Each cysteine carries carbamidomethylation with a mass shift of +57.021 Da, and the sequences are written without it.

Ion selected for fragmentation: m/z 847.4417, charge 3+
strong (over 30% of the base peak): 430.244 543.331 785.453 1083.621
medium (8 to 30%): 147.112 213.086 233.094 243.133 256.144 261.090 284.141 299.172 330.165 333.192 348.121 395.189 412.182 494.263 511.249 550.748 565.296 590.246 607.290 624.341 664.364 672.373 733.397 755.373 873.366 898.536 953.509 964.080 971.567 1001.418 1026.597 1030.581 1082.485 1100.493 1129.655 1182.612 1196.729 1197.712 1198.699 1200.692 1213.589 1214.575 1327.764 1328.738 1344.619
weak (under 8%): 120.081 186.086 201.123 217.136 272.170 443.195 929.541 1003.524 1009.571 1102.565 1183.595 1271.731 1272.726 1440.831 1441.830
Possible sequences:
1. MESLEPDAQVLMLGQILELPWK | 0.99
Modified residues: none; Formula: C115H186N26O34S2; Monoisotopic mass: 2539.3066 Da; Bond coverage: 17 of 21; Measured neutral mass: 2539.303 Da; Order not shown by the fragments: M1-E2, L4-E5, P6-A8
Interpreted peaks:
147.11: y1
186.09: int(GQ)
201.12: int(SL)
213.09: int(PD)
233.09: a2
243.13: int(LE)
256.14: int(PW-CO)
261.09: b2
272.17: y4 2+
284.14: int(PW)
299.17: int(AQV)
330.17: int(ESL)
333.19: y2
348.12: b3
412.18: int(PDAQ)
430.24: y3
443.20: b4-H2O
511.25: int(PDAQV)
543.33: y4
590.25: b5
664.36: y11 2+
672.37: y5
785.45: y6
873.37: b8
898.54: y7
1001.42: b9
1009.57: y8-NH3
1026.60: y8
1082.49: b10-H2O
1083.62: y9
1100.49: b10
1213.59: b11
1327.76: y11
1344.62: b12
1440.83: y12
1441.83: y12 isotope

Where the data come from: Taxonomy: Homo sapiens. Proteins were cut into peptides with trypsin. Method used for fragmentation: HCD.